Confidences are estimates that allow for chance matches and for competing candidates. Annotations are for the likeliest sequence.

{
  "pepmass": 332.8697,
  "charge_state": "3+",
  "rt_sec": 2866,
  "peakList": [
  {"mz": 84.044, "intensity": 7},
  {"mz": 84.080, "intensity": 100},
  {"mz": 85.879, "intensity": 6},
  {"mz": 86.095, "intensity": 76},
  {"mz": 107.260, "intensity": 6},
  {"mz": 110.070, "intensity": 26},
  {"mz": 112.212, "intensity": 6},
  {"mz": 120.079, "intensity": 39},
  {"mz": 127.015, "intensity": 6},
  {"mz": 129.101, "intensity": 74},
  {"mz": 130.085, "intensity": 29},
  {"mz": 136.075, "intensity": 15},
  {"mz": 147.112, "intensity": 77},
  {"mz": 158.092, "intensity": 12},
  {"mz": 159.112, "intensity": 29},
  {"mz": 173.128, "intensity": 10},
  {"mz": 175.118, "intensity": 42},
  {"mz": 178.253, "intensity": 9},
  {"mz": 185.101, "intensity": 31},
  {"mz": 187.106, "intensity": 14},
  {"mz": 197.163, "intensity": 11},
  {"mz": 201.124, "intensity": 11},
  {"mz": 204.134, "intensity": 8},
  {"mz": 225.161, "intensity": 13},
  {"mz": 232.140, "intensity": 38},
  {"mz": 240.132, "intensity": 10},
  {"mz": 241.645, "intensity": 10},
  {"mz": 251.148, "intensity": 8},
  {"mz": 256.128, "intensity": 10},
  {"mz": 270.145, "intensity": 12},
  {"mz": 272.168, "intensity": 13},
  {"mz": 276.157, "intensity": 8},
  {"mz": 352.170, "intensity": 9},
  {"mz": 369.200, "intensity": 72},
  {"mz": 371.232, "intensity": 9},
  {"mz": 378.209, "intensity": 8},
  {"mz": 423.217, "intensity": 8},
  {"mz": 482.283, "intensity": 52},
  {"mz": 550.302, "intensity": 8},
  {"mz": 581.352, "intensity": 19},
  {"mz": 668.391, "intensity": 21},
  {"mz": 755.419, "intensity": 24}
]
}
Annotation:
- y1 +R, 175.118
- y2 +G, 232.140
- y3 +H, 369.200
- y3^2, 185.101
- y4 +L, 482.283
- y4^2, 241.645
- y5 +V, 581.352
- y6 +S, 668.391
- y7 +S, 755.419
- y7^2, 378.209
- y1-NH3, 158.092
- y3-NH3, 352.170
- b2-NH3, 225.161
- internal SV-CO, 159.112
- internal LS-CO, 173.128
- internal SV, 187.106
- internal LS, 201.124
- internal LH, 251.148
- immonium K-NH3, 84.080
- immonium L/I, 86.095
- immonium H, 110.070
Proposed sequence: KLSSVLHGR 99%
Modified residues: none
Elemental formula: C43H77N15O12
Monoisotopic mass: 995.5876 Da
Intensity explained: 63%
Backbone bonds with an ion: 7 of 8
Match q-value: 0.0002
Observed mass: 995.587 Da
Residues the ladder does not order: K1-L2

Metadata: The sample: organism: Saccharomyces cerevisiae. Proteins were proteolysed with trypsin. Fragmentation = HCD.